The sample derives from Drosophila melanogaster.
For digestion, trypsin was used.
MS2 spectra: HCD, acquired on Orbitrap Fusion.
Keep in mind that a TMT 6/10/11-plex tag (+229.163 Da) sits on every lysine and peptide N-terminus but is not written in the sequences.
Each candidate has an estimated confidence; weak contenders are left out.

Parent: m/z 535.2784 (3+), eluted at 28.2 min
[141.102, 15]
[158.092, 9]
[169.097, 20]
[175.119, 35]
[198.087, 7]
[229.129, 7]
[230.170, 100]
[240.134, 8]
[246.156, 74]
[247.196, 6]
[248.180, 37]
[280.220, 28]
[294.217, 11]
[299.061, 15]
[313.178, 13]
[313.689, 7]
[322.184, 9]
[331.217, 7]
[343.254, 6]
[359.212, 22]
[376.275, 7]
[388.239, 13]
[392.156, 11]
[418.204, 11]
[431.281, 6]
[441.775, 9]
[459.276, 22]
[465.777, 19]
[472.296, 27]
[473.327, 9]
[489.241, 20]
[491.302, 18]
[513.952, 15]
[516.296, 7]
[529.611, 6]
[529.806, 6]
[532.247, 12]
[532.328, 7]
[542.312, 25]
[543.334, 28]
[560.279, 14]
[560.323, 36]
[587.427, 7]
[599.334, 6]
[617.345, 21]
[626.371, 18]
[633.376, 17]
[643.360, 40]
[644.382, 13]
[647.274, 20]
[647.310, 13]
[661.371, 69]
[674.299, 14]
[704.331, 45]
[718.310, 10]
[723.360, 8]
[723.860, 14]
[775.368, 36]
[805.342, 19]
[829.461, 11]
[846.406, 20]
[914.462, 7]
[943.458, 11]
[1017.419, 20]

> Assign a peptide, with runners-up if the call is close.
GTATTPAAGSAAGDAR
Certainty: 99%

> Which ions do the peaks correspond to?
internal-PA-CO 141.102
y1-NH3 158.092
internal-PA 169.097
y1 175.119
y2-NH3 229.129
cleaved tag 230.170
internal-PAA 240.134
y2 246.156
b2 388.239
y4 418.204
a3 431.281
b3 459.276
y5 489.241
a4 532.328
b4-H2O 542.312
y6 560.279
b4 560.323
a5 633.376
b5-H2O 643.360
y7 647.310
b5 661.371
y8 704.331
y9 775.368
b7 829.461
y10 846.406
y11 943.458

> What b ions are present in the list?
b2, b3, b4, b5 and b7.

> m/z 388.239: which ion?
At m/z 388.239 the ion is b2, which denotes the first 2 residues (GT), charge 1+.

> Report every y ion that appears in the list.
y1, y2, y4, y5, y6, y7, y8, y9, y10 and y11.

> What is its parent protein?
Disks large 1 tumor suppressor protein (dlg1, P31007), residues 304 to 319.